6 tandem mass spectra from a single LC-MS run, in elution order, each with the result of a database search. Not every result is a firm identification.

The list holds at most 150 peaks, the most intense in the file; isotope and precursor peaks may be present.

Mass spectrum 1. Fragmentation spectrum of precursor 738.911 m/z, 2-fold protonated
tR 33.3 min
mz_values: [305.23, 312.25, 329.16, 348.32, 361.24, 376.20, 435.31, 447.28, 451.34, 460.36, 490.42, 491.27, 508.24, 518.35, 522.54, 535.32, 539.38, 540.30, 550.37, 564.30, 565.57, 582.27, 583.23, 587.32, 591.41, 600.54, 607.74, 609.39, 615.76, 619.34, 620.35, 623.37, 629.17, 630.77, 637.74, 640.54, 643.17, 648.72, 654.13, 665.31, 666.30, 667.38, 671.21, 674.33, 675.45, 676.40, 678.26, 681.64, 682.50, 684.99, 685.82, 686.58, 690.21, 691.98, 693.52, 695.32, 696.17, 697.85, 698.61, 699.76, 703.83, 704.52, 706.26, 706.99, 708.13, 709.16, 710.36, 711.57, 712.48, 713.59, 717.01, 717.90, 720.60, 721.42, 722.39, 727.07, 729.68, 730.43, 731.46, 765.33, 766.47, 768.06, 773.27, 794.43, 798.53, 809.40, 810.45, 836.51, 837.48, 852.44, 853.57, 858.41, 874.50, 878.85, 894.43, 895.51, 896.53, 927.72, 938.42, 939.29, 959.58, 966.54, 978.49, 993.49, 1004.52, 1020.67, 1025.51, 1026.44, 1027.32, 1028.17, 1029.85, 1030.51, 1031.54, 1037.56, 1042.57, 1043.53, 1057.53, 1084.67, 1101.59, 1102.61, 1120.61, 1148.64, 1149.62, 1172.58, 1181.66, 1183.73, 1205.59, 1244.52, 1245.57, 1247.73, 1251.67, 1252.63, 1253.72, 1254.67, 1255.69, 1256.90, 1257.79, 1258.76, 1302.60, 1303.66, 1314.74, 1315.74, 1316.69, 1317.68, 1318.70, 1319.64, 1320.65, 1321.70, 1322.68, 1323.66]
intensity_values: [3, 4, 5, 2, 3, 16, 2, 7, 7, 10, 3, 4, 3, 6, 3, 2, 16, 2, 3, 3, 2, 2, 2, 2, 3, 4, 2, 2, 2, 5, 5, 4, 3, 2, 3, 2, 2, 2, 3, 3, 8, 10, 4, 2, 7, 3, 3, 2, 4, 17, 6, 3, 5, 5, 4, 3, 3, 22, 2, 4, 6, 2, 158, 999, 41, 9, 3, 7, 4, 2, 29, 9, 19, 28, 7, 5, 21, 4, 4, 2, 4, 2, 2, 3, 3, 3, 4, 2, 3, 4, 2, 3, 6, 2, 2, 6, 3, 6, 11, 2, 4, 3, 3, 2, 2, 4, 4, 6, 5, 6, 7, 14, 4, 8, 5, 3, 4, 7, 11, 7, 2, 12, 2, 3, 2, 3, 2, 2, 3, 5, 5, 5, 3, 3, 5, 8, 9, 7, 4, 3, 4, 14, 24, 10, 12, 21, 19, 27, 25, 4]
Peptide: (tmtpro)-AAATM(ox)ATPLPGR (confidence 0.90)
Ion assignments: no ion series assigned

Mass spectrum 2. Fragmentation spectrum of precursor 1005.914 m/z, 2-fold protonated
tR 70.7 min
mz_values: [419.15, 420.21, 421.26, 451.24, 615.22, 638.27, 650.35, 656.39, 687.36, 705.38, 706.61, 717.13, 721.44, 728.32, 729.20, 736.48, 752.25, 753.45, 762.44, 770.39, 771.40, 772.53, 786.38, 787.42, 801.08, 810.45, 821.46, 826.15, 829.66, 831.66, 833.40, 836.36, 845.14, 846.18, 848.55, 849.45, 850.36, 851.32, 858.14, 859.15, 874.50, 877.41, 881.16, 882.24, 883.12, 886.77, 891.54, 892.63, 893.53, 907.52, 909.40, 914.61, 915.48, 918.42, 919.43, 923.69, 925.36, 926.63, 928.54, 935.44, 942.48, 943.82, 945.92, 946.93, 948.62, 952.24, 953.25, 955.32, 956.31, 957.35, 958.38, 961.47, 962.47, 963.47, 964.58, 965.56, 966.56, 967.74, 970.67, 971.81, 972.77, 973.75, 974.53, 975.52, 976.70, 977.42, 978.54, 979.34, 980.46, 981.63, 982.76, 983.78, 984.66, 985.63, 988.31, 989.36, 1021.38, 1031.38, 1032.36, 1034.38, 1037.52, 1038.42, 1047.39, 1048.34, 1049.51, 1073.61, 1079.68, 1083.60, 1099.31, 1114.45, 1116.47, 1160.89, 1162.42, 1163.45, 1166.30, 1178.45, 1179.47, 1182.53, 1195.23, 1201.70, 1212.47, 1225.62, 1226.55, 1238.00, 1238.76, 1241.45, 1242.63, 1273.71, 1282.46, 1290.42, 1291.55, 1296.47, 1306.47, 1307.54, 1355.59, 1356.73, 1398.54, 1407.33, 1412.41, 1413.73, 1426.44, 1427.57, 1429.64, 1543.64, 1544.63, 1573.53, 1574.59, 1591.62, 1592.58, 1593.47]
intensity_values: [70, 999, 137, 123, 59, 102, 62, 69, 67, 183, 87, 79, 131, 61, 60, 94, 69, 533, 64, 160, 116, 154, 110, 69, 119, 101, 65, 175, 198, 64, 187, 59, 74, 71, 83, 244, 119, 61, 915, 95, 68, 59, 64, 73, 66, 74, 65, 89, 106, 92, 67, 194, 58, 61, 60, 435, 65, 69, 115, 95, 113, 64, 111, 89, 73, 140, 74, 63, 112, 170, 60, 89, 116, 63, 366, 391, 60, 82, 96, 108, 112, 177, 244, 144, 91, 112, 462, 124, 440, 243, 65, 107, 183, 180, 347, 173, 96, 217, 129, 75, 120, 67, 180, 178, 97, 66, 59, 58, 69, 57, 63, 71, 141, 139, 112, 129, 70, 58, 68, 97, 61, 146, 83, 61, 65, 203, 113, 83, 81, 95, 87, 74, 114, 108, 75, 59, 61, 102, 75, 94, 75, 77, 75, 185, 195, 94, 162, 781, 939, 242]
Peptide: (tmtpro)-DPGM(ox)GAMGGM(ox)GGGMGGGMF (confidence 0.60); else (tmtpro)-DPGMGAM(ox)GGM(ox)GGGMGGGMF (confidence 0.35)
These differ only in where the modification sits.
Ion assignments (top candidate): 420.21: b1 | 421.26: b1+i | 638.27: y7-18 | 656.39: y7 | 721.44: b4 | 752.25: y9-18 | 770.39: y9 | 821.46: a6 | 849.45: b6 | 850.36: b6+i | 962.47: b7-18 | 980.46: b7 | 981.63: b7+i | 1031.38: y12 | 1032.36: y12+i | 1037.52: b8 | 1038.42: b8+i | 1162.42: y13 | 1241.45: b10 | 1242.63: b10+i | 1290.42: y15 | 1291.55: y15+i | 1355.59: b12 | 1356.73: b12+i | 1543.64: b14 | 1544.63: b14+i | 1591.62: y18 | 1592.58: y18+i

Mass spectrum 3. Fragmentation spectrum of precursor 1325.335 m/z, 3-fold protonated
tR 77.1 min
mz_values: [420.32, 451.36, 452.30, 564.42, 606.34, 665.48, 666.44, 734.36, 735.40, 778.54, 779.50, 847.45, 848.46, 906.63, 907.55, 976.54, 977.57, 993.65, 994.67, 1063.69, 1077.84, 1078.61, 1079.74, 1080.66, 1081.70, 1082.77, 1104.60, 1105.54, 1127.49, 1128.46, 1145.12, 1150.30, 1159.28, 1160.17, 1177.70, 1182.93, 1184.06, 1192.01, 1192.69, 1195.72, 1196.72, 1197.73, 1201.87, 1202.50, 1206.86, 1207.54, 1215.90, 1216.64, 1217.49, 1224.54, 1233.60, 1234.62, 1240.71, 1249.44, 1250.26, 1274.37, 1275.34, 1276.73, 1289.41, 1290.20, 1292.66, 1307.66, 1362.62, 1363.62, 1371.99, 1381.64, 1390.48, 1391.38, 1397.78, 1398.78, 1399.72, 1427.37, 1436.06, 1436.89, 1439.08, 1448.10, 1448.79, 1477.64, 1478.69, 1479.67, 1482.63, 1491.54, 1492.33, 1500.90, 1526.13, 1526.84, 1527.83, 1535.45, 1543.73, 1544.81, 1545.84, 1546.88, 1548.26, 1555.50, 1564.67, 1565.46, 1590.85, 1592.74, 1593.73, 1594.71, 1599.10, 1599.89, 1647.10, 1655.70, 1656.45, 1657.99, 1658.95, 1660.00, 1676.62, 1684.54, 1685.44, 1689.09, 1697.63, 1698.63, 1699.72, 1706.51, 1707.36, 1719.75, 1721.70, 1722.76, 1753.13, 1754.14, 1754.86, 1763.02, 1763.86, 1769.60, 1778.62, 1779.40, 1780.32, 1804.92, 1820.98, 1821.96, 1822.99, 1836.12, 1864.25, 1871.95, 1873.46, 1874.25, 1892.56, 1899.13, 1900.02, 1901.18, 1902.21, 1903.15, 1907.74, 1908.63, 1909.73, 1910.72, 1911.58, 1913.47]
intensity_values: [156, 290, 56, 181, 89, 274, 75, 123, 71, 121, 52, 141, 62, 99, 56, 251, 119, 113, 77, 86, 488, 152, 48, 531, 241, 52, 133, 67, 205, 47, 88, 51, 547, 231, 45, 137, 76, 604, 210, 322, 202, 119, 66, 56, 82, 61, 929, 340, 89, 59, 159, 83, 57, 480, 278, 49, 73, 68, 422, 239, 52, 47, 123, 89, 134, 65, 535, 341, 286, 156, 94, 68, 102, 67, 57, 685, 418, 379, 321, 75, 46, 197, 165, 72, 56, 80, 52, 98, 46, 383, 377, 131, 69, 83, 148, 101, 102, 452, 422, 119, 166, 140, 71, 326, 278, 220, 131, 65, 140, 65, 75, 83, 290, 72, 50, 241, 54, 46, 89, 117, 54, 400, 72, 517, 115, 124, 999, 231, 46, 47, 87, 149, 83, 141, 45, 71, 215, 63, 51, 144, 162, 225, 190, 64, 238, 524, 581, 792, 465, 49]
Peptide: (tmtpro)-DGEQIEQEEDDEK(tmtpro)YIFSDDSSQLTIK(tmtpro) (confidence 0.99)
Ion assignments: 420.32: b1 | 451.36: y1 | 452.30: y1+i | 564.42: y2 | 606.34: b3 | 665.48: y3 | 666.44: y3+i | 734.36: b4 | 735.40: b4+i | 778.54: y4 | 779.50: y4+i | 847.45: b5 | 848.46: b5+i | 906.63: y5 | 907.55: y5+i | 976.54: b6 | 977.57: b6+i | 993.65: y6 | 994.67: y6+i | 1063.69: y7-17 | 1077.84: b13^2 | 1080.66: y7 | 1081.70: y7+i | 1104.60: b7 | 1105.54: b7+i | 1127.49: y14^2 | 1159.28: b14^2 | 1177.70: y8-18 | 1192.01: y15^2 | 1195.72: y8 | 1196.72: y8+i | 1215.90: b15^2 | 1233.60: b8 | 1234.62: b8+i | 1249.44: y16^2 | 1289.41: b16^2 | 1292.66: y9-18 | 1362.62: b9 | 1363.62: b9+i | 1390.48: b18^2 | 1397.78: y10 | 1398.78: y10+i | 1436.06: y19^2 | 1448.10: b19^2 | 1477.64: b10 | 1478.69: b10+i | 1526.84: y11-18 | 1544.81: y11 | 1545.84: y11+i | 1564.67: y21^2 or a11 | 1592.74: b11 | 1593.73: b11+i | 1599.10: b22^2 | 1655.70: b23^2 | 1657.99: y12 | 1658.95: y12+i | 1721.70: b12 | 1722.76: b12+i | 1820.98: y13

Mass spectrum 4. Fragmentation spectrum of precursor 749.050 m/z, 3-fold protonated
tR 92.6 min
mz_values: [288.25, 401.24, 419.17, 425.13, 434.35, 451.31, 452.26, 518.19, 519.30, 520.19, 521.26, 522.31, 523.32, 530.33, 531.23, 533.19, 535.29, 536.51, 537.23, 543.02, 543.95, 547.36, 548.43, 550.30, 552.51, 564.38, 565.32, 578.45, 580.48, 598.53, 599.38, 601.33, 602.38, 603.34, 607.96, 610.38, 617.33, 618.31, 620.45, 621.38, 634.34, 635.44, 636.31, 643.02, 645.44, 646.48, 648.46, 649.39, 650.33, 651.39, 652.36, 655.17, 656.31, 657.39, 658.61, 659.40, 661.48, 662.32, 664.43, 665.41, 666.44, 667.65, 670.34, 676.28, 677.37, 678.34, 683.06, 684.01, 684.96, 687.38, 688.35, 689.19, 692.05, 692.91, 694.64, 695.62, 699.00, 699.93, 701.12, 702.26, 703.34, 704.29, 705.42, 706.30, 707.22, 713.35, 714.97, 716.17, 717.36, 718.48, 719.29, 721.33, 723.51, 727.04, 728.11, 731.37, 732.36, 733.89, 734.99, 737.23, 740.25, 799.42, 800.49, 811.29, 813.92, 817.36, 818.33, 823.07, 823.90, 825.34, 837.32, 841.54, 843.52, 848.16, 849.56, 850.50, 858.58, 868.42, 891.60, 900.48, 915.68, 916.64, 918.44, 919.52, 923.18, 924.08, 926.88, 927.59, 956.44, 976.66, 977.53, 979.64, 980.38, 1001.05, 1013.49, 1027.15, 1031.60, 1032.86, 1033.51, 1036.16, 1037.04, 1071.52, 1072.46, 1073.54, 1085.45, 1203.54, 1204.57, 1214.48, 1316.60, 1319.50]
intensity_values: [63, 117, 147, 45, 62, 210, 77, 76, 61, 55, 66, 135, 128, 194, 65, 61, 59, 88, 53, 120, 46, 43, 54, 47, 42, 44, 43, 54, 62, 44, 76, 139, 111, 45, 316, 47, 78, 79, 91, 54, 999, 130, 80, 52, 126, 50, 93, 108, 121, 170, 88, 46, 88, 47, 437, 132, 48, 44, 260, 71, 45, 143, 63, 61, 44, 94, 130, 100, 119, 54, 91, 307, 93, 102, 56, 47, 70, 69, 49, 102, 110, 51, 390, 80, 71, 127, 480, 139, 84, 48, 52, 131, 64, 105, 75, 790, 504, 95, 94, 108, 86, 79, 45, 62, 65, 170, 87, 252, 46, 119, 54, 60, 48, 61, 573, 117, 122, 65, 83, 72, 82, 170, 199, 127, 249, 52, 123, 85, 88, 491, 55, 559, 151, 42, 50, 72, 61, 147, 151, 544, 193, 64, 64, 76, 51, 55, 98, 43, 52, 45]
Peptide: (tmtpro)-GQSTFMEELTDTAEIIR (confidence 0.90)
Ion assignments: 288.25: y2 | 401.24: y3 | 530.33: y4 | 531.23: y4+i | 601.33: y5 | 607.96: b8^2 | 645.44: y11^2 | 664.43: b9^2 | 678.34: b4 | 702.26: y6 | 714.97: b10^2 | 799.42: y7-18 | 800.49: y7-18+i | 817.36: y7 | 818.33: y7+i | 823.07: b12^2 | 825.34: b5 | 849.56: b13-18^2 | 858.58: b13^2 | 918.44: y8 | 919.52: y8+i | 923.18: b14^2 | 956.44: b6 | 979.64: b15^2 | 1031.60: y9 | 1036.16: b16^2 | 1085.45: b7 | 1214.48: b8

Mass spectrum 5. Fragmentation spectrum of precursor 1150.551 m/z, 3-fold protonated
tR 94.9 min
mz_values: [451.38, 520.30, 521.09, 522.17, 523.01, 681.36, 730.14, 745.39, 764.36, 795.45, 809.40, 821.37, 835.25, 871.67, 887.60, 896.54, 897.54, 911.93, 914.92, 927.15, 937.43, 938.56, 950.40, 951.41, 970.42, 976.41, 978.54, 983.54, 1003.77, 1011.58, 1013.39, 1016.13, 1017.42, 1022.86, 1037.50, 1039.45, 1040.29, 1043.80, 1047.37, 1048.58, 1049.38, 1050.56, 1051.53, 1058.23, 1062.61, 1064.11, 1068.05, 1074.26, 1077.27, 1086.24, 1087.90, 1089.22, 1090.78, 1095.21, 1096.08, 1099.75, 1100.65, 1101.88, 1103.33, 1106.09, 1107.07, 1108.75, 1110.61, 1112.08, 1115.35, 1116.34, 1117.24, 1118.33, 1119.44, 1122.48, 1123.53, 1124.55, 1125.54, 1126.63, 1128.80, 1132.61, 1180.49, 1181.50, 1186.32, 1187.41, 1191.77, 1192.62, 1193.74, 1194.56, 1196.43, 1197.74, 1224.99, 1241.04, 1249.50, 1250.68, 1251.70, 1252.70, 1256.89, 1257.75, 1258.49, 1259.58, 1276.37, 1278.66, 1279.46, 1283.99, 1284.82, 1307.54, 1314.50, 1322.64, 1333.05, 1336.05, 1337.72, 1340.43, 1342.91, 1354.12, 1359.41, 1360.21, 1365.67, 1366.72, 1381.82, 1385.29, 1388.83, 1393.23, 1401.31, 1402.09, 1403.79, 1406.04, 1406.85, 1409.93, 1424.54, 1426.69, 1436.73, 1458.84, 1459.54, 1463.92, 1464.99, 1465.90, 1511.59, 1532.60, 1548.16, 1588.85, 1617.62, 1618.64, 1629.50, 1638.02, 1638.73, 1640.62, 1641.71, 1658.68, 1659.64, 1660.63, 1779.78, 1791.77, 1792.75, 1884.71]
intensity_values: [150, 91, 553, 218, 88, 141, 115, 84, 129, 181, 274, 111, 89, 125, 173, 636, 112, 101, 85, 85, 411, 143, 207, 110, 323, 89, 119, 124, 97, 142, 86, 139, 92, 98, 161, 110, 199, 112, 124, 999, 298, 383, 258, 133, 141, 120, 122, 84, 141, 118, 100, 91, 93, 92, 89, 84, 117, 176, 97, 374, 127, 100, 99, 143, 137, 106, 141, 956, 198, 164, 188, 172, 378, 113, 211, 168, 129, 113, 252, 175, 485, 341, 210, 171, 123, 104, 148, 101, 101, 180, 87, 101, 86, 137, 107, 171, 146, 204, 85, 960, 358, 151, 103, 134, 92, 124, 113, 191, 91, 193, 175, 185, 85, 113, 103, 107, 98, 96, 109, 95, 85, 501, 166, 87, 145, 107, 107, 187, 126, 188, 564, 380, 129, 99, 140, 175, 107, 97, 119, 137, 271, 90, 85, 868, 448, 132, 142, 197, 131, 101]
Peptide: (tmtpro)-TNPFGETEDESFPEAEDSLLQQM(ox)FIVR (confidence 0.99)
Ion assignments: 520.30: b2 | 681.36: y5 | 764.36: b4 | 809.40: y6 | 821.37: b5 | 896.54: y15^2 | 937.43: y7 | 938.56: y7+i | 950.40: b6 | 951.41: b6+i | 970.42: y16^2 | 978.54: b15^2 | 1013.39: y17^2 | 1050.56: y8 | 1100.65: b17^2 | 1180.49: b8 | 1181.50: b8+i | 1250.68: y10 | 1251.70: y10+i | 1365.67: y11 | 1385.29: b22^2 | 1424.54: b10 | 1458.84: b23^2 | 1511.59: b11 | 1588.85: b25^2 | 1658.68: b12 | 1659.64: b12+i | 1791.77: y15 | 1792.75: y15+i

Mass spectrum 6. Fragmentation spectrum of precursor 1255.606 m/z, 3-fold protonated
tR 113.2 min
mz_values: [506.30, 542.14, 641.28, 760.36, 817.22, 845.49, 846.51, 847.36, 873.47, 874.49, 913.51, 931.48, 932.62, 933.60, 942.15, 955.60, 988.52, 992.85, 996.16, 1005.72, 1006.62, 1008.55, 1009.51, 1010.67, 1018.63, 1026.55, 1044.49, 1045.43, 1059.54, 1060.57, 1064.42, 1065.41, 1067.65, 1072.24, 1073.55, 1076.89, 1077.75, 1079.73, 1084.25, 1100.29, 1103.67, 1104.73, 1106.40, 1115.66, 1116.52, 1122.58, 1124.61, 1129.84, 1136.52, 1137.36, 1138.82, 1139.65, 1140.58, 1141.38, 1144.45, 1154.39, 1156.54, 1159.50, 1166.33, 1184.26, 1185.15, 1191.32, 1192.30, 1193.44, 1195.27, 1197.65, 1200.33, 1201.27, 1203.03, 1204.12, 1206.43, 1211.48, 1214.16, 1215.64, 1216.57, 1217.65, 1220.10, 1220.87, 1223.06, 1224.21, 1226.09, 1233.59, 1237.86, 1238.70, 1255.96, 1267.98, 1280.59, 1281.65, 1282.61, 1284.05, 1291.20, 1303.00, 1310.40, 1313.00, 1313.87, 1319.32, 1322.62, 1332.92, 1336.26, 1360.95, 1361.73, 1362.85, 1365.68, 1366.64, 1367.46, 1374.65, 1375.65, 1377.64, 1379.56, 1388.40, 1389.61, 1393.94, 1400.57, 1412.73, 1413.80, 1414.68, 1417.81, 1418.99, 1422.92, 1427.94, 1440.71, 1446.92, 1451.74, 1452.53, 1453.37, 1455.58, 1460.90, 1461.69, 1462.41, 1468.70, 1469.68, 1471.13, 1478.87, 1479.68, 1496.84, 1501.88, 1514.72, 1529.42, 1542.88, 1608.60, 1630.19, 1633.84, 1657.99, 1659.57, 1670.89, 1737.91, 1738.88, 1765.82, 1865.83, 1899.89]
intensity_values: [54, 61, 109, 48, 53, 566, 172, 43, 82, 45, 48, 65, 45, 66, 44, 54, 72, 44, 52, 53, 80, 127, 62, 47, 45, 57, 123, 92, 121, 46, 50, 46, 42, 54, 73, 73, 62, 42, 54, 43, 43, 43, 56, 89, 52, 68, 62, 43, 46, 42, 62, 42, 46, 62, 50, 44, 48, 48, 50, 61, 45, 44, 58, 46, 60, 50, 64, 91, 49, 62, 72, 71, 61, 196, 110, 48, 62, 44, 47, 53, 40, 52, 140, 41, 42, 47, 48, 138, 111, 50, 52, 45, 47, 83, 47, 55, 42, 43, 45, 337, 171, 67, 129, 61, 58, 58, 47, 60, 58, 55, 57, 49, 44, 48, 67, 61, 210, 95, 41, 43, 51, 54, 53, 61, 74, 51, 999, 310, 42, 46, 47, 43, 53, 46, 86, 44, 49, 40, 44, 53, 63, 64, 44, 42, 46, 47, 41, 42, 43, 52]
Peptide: (tmtpro)-VLNEIDAGVC(cam)EEMTYEEIQDNYPLEFALR (confidence 0.99)
Ion assignments: 506.30: y4 | 760.36: b4 | 845.49: y7 | 846.51: y7+i | 873.47: b5 | 874.49: b5+i | 988.52: b6 | 1008.55: y8 | 1009.51: y8+i | 1059.54: b7 | 1060.57: b7+i | 1122.58: y9 | 1197.65: b9-18 | 1215.64: b9 | 1216.57: b9+i | 1313.00: b20-18^2 | 1365.68: y11 | 1366.64: y11+i | 1460.90: b22^2 | 1633.84: b12 | 1865.83: b14 | 1899.89: y15

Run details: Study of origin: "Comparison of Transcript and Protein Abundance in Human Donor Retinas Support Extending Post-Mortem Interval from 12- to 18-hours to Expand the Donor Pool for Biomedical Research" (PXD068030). Sampled organism(s): Homo sapiens. The sample: material: retina (macular punch inferior to fovea); mixed in multiplex: post-mortem interval 12 h and 18 h, 7 donors; fraction: high pH fraction 21% acetonitrile. Protein digestion was performed with trypsin. The fragmentation method was CID, and the measurements were made on Orbitrap Eclipse. Low-resolution MS/MS; allow 0.5 m/z on fragment masses.